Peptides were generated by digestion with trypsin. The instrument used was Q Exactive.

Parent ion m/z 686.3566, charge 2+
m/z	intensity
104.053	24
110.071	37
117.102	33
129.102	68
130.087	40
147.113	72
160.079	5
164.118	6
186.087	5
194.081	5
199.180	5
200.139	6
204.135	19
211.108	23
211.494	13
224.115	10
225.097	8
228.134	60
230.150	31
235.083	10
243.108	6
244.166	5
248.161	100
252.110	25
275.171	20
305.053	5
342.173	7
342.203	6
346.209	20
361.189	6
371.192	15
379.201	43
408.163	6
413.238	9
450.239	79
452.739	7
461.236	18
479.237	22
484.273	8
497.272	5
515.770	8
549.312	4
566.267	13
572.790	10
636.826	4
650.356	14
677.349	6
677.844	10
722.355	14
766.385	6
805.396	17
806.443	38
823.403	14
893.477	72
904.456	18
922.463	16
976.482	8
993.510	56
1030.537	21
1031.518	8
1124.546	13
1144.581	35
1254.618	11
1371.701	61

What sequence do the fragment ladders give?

Charge 2+ and m/z 686.3566 put the neutral mass of the precursor at 1370.699 Da.

Stepping through the y ions from the C-terminus, beginning from water plus a proton (19.018):
y1 147.113: +128.095 = K
y2 248.161: +101.048 = T
y3 379.201: +131.040 = M
y4 450.239: +71.038 = A
y5 549.312: +99.073 = V
y6 650.356: +101.044 = T
y? 806.443: +156.087 = tentatively R, or G + V, order unknown
y? 893.477: +87.034 = S
y? 1030.537: +137.060 = H
y? 1144.581: +114.044 = N
Whole peptide (MH+) minus the last y ion: 227.12 = tentatively A + R, or L/I + N, or Q + V, order unknown

Beginning at a proton (1.007), read the b ions from the N-terminus:
b2 228.134: +227.127 = tentatively A + R, or L/I + N, or Q + V, order unknown
b3 342.173: +114.039 = N
b4 479.237: +137.064 = H
b5 566.267: +87.030 = S
b? 722.355: +156.088 = tentatively R, or G + V, order unknown
b? 823.403: +101.048 = T
b? 922.463: +99.060 = V
b? 993.510: +71.047 = A
b? 1124.546: +131.036 = M
What is left from the last b ion to MH+ less water: 229.15 = tentatively K + T, order unknown

Together the steps give (227.127 Da)NHS(156.088 Da)TVAMTK, with each open stretch written as its mass.

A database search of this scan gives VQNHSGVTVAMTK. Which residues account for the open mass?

The gap of 227.127 is VQ, calculated 227.127.
The gap of 156.088 is GV, calculated 156.090.
Total: 1370.698 Da calculated, 1370.699 Da from the precursor.

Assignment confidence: 99%
Fragment assignments:
immonium M	104.053
immonium H	110.071
y1-H2O	129.102
y1-NH3	130.087
y1	147.113
a2	200.139
b2-NH3	211.108
NH-CO internal	224.115
HS internal	225.097
b2	228.134
y2-H2O	230.150
QN internal	243.108
y2	248.161
NH internal	252.110
b3	342.173
y3-H2O	361.189
y3	379.201
y4	450.239
b9-H2O^2	452.739
b4	479.237
y10^2	515.770
y5	549.312
b5	566.267
y11^2	572.790
y12^2	636.826
y6	650.356
precursor-H2O^2	677.349
precursor-NH3^2	677.844
b7	722.355
b8-H2O	805.396
y8	806.443
b8	823.403
y9	893.477
b9-H2O	904.456
b9	922.463
b10-NH3	976.482
b10	993.510
y10	1030.537
b11	1124.546
y11	1144.581
y12-H2O	1254.618
precursor	1371.701